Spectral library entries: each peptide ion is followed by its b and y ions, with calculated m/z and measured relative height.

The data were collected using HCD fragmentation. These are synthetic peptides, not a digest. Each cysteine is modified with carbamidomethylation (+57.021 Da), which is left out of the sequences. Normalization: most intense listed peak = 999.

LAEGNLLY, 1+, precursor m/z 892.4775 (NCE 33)
185.128 315 b2
295.165 118 y2
314.171 184 b3
371.193 105 b4
485.235 880 b5
598.320 999 b6
711.404 118 b7

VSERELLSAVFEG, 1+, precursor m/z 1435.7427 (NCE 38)
187.108 155 b2
316.150 121 b3
352.150 138 y3
472.251 999 b4
601.294 568 b5
714.378 276 b6
827.462 138 b7
914.494 276 b8
985.531 224 b9
1120.600 637 y10
1249.642 224 y11
1360.711 310 b12

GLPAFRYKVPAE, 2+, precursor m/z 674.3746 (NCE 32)
148.060 40 y1
171.113 50 b2
219.098 120 y2
268.166 20 b3
316.150 999 y3
415.219 80 y4
516.803 80 b9^2+
565.329 40 b10^2+
589.322 729 y10^2+
600.848 20 b11^2+
642.372 30 b6
805.436 10 b7
862.478 300 y7
933.531 250 b8
1009.547 50 y8
1032.599 609 b9
1080.584 40 y9
1177.636 180 y10

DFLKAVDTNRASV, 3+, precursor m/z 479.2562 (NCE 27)
118.086 258 y1
205.118 161 y2
263.103 451 b2
324.177 48 y6^2+
337.697 32 b6^2+
376.187 81 b3
432.257 113 y4
504.282 48 b4
530.791 338 y10^2+
546.299 435 y5
575.319 177 b5
580.807 97 b10^2+
587.333 999 y11^2+
616.325 145 b11^2+
647.347 387 y6
659.841 338 b12^2+
660.867 64 y12^2+
674.387 113 b6
762.374 338 y7
789.414 129 b7
861.442 97 y8
932.480 290 y9

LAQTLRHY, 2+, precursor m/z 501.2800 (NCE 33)
182.081 160 y1
185.128 310 b2
313.187 70 b3
319.140 200 y2
342.214 10 b6^2+
345.190 40 y5^2+
409.219 240 y6^2+
410.743 60 b7^2+
414.235 40 b4
444.738 470 y7^2+
475.241 160 y3
527.319 20 b5
588.325 320 y4
683.420 180 b6
689.373 999 y5
817.432 879 y6
820.479 70 b7
888.469 549 y7

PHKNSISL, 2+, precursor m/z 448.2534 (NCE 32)
110.071 100 imm H
132.102 400 y1
219.134 999 y2
235.119 519 b2
282.648 60 b5^2+
339.190 90 b6^2+
363.214 130 b3
382.706 100 b7^2+
399.727 360 y7^2+
477.257 100 b4
564.289 200 b5
661.388 220 y6
677.373 170 b6
764.405 80 b7
798.447 210 y7

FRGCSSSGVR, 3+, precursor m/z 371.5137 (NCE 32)
175.119 939 y1
274.187 190 y2
304.177 140 b2
331.209 799 y3
361.198 170 b3
418.241 999 y4
483.233 30 y9^2+
505.273 350 y5
521.229 270 b4
592.305 70 y6
608.261 140 b5
695.293 30 b6